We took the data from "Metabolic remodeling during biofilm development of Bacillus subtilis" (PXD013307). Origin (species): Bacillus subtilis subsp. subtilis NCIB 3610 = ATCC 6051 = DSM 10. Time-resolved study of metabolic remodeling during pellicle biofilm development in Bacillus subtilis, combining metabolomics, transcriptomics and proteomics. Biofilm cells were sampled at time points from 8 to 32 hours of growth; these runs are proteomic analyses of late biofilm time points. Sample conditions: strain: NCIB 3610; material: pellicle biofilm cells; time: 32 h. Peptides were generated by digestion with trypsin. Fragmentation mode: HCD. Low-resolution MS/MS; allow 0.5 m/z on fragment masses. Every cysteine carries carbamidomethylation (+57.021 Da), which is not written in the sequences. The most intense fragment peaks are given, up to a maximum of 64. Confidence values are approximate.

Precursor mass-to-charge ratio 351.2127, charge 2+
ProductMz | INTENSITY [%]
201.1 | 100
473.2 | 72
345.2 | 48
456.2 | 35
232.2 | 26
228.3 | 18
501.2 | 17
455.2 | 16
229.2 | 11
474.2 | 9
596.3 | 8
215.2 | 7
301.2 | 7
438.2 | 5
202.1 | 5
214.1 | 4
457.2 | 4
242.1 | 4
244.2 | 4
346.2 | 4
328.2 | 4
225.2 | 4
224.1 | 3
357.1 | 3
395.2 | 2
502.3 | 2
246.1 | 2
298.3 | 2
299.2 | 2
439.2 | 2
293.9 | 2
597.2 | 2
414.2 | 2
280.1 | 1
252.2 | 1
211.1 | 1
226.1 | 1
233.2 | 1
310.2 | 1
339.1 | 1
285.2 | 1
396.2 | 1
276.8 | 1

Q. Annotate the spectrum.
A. [(244.2, "y2+"), (301.2, "y3+"), (501.2, "y5+"), (201.1, "b2+"), (596.3, "y6-H2O+"), (502.3, "y5+ isotope"), (597.2, "y6-H2O+ isotope")]

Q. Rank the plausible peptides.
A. SISLGPK, 90%

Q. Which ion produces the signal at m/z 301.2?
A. For m/z 301.2, the assignment is y3+: the last 3 residues (GPK), charge 1+.

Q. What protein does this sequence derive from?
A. Spore coat protein B (cotB, P07789), residues 220 to 226.